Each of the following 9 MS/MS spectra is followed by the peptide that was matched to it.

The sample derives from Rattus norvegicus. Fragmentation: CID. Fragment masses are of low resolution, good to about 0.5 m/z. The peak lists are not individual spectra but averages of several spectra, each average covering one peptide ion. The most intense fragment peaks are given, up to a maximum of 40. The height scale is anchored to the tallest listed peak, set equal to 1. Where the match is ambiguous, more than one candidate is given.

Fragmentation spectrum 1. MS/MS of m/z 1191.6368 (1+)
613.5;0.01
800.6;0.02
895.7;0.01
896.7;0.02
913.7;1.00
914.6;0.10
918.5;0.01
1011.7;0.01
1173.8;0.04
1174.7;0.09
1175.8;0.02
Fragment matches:
y8	913.7
parent-H2O	1173.8
parent-NH3	1174.7
y8 isotope	914.6
Assignment: YDIAVVQEVR
Estimated probability: 90%
PTMs: none
Chemical formula: C53H86N14O17
Bond coverage: 1 of 9
Taxon: Rattus norvegicus
Residues whose order the peaks leave open: Y1-D2, I3-R10

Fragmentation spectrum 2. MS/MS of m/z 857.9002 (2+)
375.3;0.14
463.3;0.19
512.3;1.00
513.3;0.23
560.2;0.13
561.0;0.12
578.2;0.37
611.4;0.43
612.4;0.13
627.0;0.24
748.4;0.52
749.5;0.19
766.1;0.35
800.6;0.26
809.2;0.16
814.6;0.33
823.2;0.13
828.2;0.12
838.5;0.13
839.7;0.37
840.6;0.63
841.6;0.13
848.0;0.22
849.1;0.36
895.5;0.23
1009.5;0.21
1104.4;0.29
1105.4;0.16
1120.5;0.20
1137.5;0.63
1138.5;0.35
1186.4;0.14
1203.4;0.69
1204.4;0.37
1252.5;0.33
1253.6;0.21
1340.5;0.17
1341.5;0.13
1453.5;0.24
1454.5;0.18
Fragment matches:
y3 +ISR	375.3
y4 +H	512.3
y5 +V	611.4
y6 +H	748.4
y7 +F	895.5
y8 +N	1009.5
y9 +Q	1137.5
y10 +D	1252.5
y10++	627.0
y12++ +YD	766.1
y13++ +S	809.2
b4	463.3
b5 +D	578.2
b9	1104.4
b10 +V	1203.4
b11 +H	1340.5
b12 +I	1453.5
y9-NH3	1120.5
b5-H2O	560.2
b10-NH3	1186.4
parent-H2O++	849.1
y4 isotope	513.3
y5 isotope	612.4
y6 isotope	749.5
b9 isotope	1105.4
y9 isotope	1138.5
b10 isotope	1204.4
y10 isotope	1253.6
b11 isotope	1341.5
b12 isotope	1454.5
Assignment: PSYDDQNFHVHISR
Estimated probability: 99%
PTMs: none
Chemical formula: C75H107N23O24
Bond coverage: 11 of 13
Residues whose order the peaks leave open: Y3-D4, S13-R14

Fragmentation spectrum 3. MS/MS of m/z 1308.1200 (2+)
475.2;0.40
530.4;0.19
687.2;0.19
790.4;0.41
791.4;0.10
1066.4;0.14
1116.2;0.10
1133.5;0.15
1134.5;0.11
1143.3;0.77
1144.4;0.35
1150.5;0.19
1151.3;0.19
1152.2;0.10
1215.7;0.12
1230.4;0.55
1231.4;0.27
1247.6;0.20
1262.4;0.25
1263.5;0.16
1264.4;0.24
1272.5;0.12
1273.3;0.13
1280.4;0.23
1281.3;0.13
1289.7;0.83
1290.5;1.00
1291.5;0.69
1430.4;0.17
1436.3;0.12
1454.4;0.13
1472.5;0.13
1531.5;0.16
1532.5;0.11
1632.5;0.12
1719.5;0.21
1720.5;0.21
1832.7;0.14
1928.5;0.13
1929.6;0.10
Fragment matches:
y4	475.2
y6 +PD	687.2
y11	1143.3
y12 +S	1230.4
y14 +LS	1430.4
y15 +T	1531.5
y16 +T	1632.5
y17 +S	1719.5
y18 +L	1832.7
y22++	1150.5
y24++ +PM	1264.4
b14	1472.5
b10-H2O	1066.4
b12-H2O	1280.4
y11 isotope	1144.4
y12 isotope	1231.4
b12-H2O isotope	1281.3
y15 isotope	1532.5
y17 isotope	1720.5
Assignment: SPMPEQILSTTLSSPSSNAPDPC(cam)AK
Estimated probability: 99%
PTMs: carbamidomethylation on C23
Chemical formula: C109H179N29O41S2
Bond coverage: 11 of 24
Taxon: Rattus norvegicus
Residues whose order the peaks leave open: P2-M3, P4-I7, L12-S13, P15-A19, P20-D21, P22-K25

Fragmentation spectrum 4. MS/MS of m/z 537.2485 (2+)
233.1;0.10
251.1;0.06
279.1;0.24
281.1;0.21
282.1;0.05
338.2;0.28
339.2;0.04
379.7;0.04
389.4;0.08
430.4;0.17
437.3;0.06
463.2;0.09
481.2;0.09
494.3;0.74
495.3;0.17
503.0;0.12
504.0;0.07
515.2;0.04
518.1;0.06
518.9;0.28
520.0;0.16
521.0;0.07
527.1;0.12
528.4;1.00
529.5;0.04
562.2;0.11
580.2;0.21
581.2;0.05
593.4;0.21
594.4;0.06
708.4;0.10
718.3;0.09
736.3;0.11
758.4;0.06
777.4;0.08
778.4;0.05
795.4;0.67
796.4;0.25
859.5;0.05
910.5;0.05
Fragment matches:
y3 +VYR	437.3
y4 +G	494.3
y5 +V	593.4
y6 +D	708.4
y7 +S	795.4
y8 +D	910.5
b2 +YD	279.1
b4 +SD	481.2
b5 +V	580.2
b7 +GV	736.3
y7-H2O	777.4
b4-H2O	463.2
b5-H2O	562.2
b7-H2O	718.3
a2	251.1
y2 or a3	338.2
parent-H2O++	528.4
y4 isotope	495.3
b5 isotope	581.2
y5 isotope	594.4
y7 isotope	796.4
Assignment: YDSDVGVYR
Estimated probability: 99%
PTMs: none
Chemical formula: C47H68N12O17
Bond coverage: 7 of 8
Residues whose order the peaks leave open: Y8-R9

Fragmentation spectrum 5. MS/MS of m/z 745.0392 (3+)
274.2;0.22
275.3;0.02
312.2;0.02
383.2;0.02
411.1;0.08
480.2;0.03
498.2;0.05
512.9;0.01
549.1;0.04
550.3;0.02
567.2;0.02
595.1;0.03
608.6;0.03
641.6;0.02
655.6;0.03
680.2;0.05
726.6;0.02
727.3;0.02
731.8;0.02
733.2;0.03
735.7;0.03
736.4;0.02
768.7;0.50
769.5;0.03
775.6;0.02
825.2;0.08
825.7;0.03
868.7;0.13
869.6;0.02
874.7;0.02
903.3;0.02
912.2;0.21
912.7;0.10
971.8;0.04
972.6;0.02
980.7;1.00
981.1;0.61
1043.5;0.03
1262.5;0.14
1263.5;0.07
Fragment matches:
y2 +VR	274.2
y11++	655.6
y13++ +PE	768.7
y14++ +I	825.2
y15++ +S	868.7
y16++ +S	912.2
y16+++	608.6
y17+++ +V	641.6
b3 +Q(pyro)AE	312.2
b4 +V	411.1
b5 +S	498.2
b16++	874.7
b18++ +PD	980.7
b6-H2O	567.2
b7-H2O	680.2
b10-H2O	1043.5
Assignment: Q(pyro)AEVSSIPEHLTNCVRPDVR
Estimated probability: 90%
PTMs: cyclisation to pyroglutamate on Q1
Chemical formula: C94H153N29O32S
Bond coverage: 8 of 19
Taxon: Rattus norvegicus
Residues whose order the peaks leave open: Q1-E3, P8-E9, H10-R16, P17-D18, V19-R20

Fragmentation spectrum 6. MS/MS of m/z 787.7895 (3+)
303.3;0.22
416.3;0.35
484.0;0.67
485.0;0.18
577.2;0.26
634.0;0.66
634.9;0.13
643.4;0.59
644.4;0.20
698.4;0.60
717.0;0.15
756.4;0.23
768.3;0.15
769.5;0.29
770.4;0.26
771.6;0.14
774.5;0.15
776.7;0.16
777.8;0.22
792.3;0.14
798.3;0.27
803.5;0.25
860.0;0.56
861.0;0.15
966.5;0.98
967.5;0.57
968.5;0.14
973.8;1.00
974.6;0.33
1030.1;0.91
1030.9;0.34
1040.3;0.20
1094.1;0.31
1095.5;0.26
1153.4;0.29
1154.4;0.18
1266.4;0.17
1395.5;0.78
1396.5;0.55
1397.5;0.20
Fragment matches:
y2 +QR	303.3
y3 +I	416.3
y5 +NI	643.4
y6 +L	756.4
y8 +PL	966.5
y8++	484.0
y9 +E	1095.5
b7	798.3
b9 +LE	1040.3
b10 +L	1153.4
b10++	577.2
b11 +L	1266.4
b11++	634.0
b12 +E	1395.5
b12++	698.4
b14++ +PL	803.5
b15++ +L	860.0
b17++ +NI	973.8
b18++ +I	1030.1
b19++ +Q	1094.1
y12-H2O++	717.0
y5 isotope	644.4
y8 isotope	967.5
b10 isotope	1154.4
b12 isotope	1396.5
Assignment: Q(pyro)PEHPLILELLEPLLNIIQR
Estimated probability: 99%
PTMs: cyclisation to pyroglutamate on Q1
Chemical formula: C110H181N27O30
Bond coverage: 10 of 19
Taxon: Rattus norvegicus
Residues whose order the peaks leave open: Q1-I7, L8-E9, P13-L14, N16-I17

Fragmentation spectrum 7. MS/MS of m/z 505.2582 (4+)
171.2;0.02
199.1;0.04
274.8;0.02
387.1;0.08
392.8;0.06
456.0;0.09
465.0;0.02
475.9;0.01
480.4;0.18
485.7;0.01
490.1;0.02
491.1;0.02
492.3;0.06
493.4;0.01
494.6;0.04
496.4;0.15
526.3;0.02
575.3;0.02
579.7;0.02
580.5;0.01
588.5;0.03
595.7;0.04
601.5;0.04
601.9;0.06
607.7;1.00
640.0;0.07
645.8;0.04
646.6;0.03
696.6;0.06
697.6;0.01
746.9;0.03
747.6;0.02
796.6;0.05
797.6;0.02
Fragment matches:
y5++	274.8
y10++	588.5
y11++ +D	645.8
y12++ +T	696.6
y13++ +T	746.9
y14++ +V	796.6
y16+++ +PM	607.7
b2 +TP	199.1
b5 +PMV	526.3
a2	171.2
Assignment: TPPMVTTDQKLEESEGKK
Estimated probability: 99%
PTMs: none
Chemical formula: C85H144N22O32S
Bond coverage: 7 of 17
Taxon: Rattus norvegicus
Residues whose order the peaks leave open: T1-P2, P3-M4, Q9-E13, S14-K18

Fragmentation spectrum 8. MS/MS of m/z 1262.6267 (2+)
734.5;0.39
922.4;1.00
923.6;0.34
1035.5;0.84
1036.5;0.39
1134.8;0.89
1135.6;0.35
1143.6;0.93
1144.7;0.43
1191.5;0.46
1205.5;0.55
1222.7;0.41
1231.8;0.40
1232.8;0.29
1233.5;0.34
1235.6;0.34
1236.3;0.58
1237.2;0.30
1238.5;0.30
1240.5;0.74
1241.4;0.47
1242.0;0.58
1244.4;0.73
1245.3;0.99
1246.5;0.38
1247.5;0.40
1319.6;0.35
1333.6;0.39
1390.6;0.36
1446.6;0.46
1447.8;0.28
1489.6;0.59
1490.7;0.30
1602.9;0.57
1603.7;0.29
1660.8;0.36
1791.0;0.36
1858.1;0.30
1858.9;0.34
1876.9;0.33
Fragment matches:
y6	734.5
y8 +GM	922.4
y9 +L	1035.5
y11 +AV	1205.5
y12 +Q	1333.6
y13 +L	1446.6
y15 +TL	1660.8
y17 +SE	1876.9
y22++	1143.6
b12	1191.5
b13 +Q	1319.6
b14 +A	1390.6
b15 +V	1489.6
b16 +L	1602.9
b18 +GM	1791.0
y8 isotope	923.6
y9 isotope	1036.5
b15 isotope	1490.7
Assignment: THGSAGHSETLLQAVLGMVETETR
Estimated probability: 90%
PTMs: none
Chemical formula: C105H174N32O38S
Bond coverage: 10 of 23
Residues whose order the peaks leave open: T1-H2, G3-H7, S8-E9, T10-L11, G17-M18, V19-R24

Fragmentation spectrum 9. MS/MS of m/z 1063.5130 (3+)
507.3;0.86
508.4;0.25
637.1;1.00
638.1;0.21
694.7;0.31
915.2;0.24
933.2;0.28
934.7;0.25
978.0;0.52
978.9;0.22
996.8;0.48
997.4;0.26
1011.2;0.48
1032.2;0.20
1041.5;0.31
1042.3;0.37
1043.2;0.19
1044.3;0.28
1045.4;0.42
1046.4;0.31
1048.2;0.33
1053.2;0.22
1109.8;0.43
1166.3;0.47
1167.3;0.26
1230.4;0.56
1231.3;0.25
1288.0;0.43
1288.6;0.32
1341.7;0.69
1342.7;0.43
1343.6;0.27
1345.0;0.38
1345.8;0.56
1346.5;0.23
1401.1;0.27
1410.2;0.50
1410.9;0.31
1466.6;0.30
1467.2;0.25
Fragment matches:
y4	507.3
y10++	637.1
y14++	915.2
y15++ +Y	996.8
y16++ +L	1053.2
y17++ +L	1109.8
y18++ +L	1166.3
y19++ +K	1230.4
y20++ +D	1288.0
y21++ +D	1345.0
y23++ +LE	1466.6
y23+++	978.0
y24+++ +V	1011.2
b22++	1341.7
y16-H2O++ or y16-NH3++	1044.3
y22-NH3++ or y22-H2O++	1401.1
y4 isotope	508.4
Assignment: SAVLEDDKLLLYYYDDVRTMYDGFQR
Estimated probability: 90%
PTMs: none
Chemical formula: C144H214N34O46S
Bond coverage: 12 of 25
Taxon: Rattus norvegicus
Residues whose order the peaks leave open: S1-A2, L4-E5, Y13-D16, V17-D22, G23-R26